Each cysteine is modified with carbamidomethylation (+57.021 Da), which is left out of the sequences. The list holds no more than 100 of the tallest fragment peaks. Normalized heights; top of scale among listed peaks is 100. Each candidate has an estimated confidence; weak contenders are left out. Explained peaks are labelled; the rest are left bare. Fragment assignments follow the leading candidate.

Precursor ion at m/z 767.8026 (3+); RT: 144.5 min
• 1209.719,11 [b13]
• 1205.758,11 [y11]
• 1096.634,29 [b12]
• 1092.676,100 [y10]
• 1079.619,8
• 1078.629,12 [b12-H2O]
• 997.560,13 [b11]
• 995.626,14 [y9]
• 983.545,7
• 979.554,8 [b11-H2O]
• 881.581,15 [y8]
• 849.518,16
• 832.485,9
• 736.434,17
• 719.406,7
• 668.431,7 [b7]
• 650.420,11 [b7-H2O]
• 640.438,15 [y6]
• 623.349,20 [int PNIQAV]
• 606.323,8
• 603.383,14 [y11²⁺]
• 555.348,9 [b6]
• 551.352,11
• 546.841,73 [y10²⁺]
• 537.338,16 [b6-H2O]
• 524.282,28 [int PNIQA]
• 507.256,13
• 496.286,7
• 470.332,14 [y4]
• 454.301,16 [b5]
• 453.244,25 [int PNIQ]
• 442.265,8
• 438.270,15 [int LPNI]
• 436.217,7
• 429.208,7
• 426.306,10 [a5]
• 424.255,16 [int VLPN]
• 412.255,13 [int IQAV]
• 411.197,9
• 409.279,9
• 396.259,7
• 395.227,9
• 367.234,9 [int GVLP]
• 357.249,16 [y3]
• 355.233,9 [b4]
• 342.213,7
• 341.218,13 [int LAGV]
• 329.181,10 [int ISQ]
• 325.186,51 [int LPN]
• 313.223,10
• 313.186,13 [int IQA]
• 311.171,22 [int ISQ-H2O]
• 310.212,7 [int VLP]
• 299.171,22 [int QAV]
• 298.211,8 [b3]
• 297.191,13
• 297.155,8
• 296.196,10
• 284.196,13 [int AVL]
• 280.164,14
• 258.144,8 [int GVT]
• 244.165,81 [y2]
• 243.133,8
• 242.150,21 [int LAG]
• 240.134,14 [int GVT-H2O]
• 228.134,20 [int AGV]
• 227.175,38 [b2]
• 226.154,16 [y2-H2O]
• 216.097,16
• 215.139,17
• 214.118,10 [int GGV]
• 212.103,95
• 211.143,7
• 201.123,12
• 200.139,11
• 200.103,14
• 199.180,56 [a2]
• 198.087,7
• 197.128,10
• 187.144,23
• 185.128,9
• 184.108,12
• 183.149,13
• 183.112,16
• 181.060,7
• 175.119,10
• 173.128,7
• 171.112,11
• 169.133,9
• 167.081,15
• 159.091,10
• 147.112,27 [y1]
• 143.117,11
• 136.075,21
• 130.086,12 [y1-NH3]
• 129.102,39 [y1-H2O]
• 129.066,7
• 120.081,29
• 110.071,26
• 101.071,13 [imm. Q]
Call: LLAGVTISQGGVLPNIQAVLLPK (99%)
Formula: C106H185N27O29 | Calculated monoisotopic mass: 2300.3832 Da | Mass error: +1.2 ppm | Share of listed intensity explained: 62% | Bond coverage: 16 of 22 | From protein: Histone H2A (Bm7654, A0A1P6CD63) | Position in protein: 98-120 | Taxon: Brugia malayi

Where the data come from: The sample is from Brugia malayi. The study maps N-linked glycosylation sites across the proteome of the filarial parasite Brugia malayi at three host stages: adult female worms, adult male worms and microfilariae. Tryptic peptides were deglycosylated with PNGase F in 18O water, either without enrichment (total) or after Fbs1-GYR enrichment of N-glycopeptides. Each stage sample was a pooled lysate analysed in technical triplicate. Conditions of this sample: material: microfilariae; time: microfilariae; treatment: PNGase F deglycosylation in 18O water; extract: total tryptic peptides (no enrichment). The protein sample was treated with trypsin for digestion. The measurements used Q Exactive as the mass spectrometer and HCD for fragmentation.